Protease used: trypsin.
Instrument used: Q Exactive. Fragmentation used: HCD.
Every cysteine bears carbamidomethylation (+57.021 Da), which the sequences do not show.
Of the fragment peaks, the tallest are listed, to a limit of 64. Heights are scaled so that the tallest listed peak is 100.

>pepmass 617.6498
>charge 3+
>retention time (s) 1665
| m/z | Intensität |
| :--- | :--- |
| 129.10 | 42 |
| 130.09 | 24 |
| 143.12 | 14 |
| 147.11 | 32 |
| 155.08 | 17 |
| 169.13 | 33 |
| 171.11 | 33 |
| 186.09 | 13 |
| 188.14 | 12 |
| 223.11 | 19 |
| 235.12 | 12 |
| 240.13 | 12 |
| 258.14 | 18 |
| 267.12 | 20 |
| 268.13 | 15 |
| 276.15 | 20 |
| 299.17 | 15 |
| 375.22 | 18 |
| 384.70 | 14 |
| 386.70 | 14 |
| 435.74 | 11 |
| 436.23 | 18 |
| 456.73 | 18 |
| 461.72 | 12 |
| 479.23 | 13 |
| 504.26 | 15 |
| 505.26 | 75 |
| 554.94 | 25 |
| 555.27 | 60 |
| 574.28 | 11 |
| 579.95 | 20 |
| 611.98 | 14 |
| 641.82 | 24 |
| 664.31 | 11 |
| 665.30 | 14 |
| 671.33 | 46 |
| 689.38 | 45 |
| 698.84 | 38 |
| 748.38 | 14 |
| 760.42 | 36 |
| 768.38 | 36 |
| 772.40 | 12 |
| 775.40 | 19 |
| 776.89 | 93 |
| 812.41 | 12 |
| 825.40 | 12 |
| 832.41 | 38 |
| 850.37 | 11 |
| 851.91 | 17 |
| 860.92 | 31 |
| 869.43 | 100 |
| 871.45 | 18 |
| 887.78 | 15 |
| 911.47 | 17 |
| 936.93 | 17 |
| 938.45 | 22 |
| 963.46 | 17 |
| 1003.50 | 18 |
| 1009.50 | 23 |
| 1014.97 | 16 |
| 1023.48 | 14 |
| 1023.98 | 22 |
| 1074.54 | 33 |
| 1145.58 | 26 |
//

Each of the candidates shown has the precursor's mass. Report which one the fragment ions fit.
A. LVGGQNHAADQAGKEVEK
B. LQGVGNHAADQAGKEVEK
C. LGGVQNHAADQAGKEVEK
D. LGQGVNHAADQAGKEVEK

D fits best.

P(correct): 0.99
Interpreted peaks: 869.43 (y17++), 776.89 (y15++), 689.38 (y6), 129.10 (y1-H2O), 698.84 (y13++), 832.41 (y16-NH3++), 768.38 (y15-NH3++), 760.42 (y7), 1074.54 (y10), 171.11 (b2), 147.11 (y1), 860.92 (y17-NH3++), 1145.58 (y11), 641.82 (y12++), 130.09 (y1-NH3), 276.15 (y2), 579.95 (y17+++), 436.23 (y8-NH3++), 1003.50 (y9), 871.45 (y8-NH3), 258.14 (y2-H2O), 375.22 (y3), 963.46 (b10), 504.26 (y4), 299.17 (b3), 143.12 (a2), 611.98 (p-NH3+++), 748.38 (y14++), 186.09 (int. GQ), 435.74 (y8-H2O++)